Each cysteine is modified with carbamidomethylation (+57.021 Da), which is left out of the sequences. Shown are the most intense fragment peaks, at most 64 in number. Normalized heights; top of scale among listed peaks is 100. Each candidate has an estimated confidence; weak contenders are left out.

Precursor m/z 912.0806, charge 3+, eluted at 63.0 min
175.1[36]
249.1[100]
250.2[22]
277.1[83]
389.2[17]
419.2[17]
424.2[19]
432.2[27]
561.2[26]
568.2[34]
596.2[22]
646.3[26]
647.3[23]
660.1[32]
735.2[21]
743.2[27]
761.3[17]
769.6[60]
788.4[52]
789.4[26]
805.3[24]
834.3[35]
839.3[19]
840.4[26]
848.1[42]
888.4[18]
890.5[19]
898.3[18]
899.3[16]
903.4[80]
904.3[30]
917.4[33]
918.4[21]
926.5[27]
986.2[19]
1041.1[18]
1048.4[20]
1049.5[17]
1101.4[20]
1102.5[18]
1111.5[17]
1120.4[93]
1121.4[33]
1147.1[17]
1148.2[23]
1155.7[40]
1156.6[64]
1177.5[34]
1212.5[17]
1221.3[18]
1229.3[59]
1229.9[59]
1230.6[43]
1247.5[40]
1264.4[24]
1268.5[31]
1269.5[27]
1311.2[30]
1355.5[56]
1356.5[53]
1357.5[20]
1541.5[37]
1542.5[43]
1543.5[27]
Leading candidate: IYFAGTETATHWSGYMEGAVEAGER isolated at M+1 (probable, 85%)
Modified residues: none
Share of listed intensity explained: 46%
Backbone bonds with an ion: 15 of 24
Protein: Amine oxidase [flavin-containing] B (MAOB, P27338)
Position in protein: 421-445
Organism: Homo sapiens
Precursor neutral mass: 2733.220 Da (M+1 peak)
Residues whose order the peaks leave open: I1-Y2, G5-T6, E7-A9, T10-H11, G14-Y15, G18-A19, A22-E24
Ion assignments:
y1+ 175.1
a2+ 249.1
b2+ 277.1
b3+ 424.2
y4+ 432.2
y5+ 561.2
y6+ 660.1
y8+ 788.4
y8+ 13C 789.4
y16++ 890.5
y9+ 917.4
y9+ 13C 918.4
y19++ 1041.1
y10+ 1048.4
y21-NH3++ or y21-H2O++ 1111.5
y21++ 1120.4
y22++ 1155.7
y23++ 1229.3
y12+ 1268.5
y12+ 13C 1269.5
y13+ 1355.5
y13+ 13C 1356.5
y14+ 1541.5
y14+ 13C 1542.5

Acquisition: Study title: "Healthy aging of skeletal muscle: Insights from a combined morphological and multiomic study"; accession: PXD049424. This one is from Homo sapiens. Cryosections lysed in SDS buffer with sonication, reduced (TCEP), alkylated (IAA), S-Trap trypsin digestion; nano-LC C18 120 min gradient, DIA acquisition on Orbitrap with iRT standards; MaxQuant library-based LFQ. Proteins were proteolysed with trypsin. Note that the data were acquired on Orbitrap Fusion Lumos with HCD fragmentation. The fragment scans are low resolution (about ±0.5 m/z).